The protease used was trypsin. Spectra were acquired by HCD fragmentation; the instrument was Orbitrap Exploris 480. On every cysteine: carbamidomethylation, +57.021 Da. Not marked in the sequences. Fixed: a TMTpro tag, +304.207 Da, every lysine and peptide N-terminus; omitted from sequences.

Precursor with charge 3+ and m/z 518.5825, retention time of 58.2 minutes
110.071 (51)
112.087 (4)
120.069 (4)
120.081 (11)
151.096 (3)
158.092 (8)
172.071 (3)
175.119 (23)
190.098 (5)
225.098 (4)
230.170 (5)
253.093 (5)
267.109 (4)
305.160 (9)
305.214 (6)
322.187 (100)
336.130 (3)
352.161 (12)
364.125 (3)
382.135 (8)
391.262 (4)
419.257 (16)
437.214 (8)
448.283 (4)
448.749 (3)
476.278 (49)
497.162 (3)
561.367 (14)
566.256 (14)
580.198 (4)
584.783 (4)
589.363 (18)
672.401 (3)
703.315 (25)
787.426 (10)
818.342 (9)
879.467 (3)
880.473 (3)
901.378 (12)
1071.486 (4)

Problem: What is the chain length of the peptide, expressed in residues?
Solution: 10 residues in total.

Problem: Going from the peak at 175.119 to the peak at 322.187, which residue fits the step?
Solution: With a residue mass of 147.068, phenylalanine (F) matches the gap of 147.068.

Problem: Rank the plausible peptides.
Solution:
#1 NGLM(ox)DHEDFR, confident, 99%

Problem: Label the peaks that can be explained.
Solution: 110.07 (Imm-H), 112.09 (Imm-R-17), 120.08 (Imm-F), 158.09 (y1-17), 175.12 (y1), 225.10 (int(DH-28)), 253.09 (int(DH)), 267.11 (int(HE)), 305.16 (y2-17), 305.21 (cleaved tag), 322.19 (y2), 352.16 (y5(2+)), 364.13 (int(DHE-18)), 382.14 (int(DHE)), 391.26 (a1), 419.26 (b1), 437.21 (y3), 448.28 (a2), 476.28 (b2), 497.16 (int(DHED)), 561.37 (a3), 566.26 (y4), 589.36 (b3), 672.40 (b4-64), 703.32 (y5), 787.43 (b5-64), 818.34 (y6), 901.38 (y7-64), 1071.49 (y9-64)

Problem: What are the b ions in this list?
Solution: b1, b2 and b3.

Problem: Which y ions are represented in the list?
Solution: y1, y2, y3, y4, y5 and y6.

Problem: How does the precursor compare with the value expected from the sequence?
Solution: The calculated m/z equals 518.5828; accordingly, the error equals -0.5 ppm.